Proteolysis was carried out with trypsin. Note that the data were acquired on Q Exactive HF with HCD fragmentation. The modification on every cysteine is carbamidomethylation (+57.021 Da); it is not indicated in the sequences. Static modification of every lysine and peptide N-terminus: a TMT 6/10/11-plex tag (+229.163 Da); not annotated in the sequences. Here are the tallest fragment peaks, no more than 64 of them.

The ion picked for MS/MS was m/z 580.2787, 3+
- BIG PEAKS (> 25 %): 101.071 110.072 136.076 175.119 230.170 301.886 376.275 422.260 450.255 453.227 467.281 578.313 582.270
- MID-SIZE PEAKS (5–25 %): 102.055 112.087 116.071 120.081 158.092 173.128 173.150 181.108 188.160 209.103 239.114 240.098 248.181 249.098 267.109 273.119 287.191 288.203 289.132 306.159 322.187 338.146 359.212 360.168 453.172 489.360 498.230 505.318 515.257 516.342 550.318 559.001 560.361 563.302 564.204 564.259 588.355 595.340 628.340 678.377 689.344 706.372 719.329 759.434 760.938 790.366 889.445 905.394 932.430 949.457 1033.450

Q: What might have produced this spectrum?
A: GYQQQDAHEFMR
How sure: 99%

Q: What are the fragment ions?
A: immonium Q at 101.071; immonium E at 102.055; immonium H at 110.072; immonium R-17 at 112.087; immonium F at 120.081; immonium Y at 136.076; y1-17 at 158.092; y1 at 175.119; int(AH-28) at 181.108; int(AH) at 209.103; whole tag at 230.170; int(HE-28) at 239.114; int(HE-18) at 249.098; int(HE) at 267.109; b1 at 287.191; y2-17 at 289.132; y2 at 306.159; int(AHE) at 338.146; y5^2 at 360.168; a2 at 422.260; b2 at 450.255; int(DAHE) at 453.172; y3 at 453.227; a3 at 550.318; y4-18 at 564.259; b3 at 578.313; y4 at 582.270; a4 at 678.377; b4-17 at 689.344; b4 at 706.372; y5 at 719.329; y6 at 790.366; y7 at 905.394; b6-17 at 932.430; b6 at 949.457; y8 at 1033.450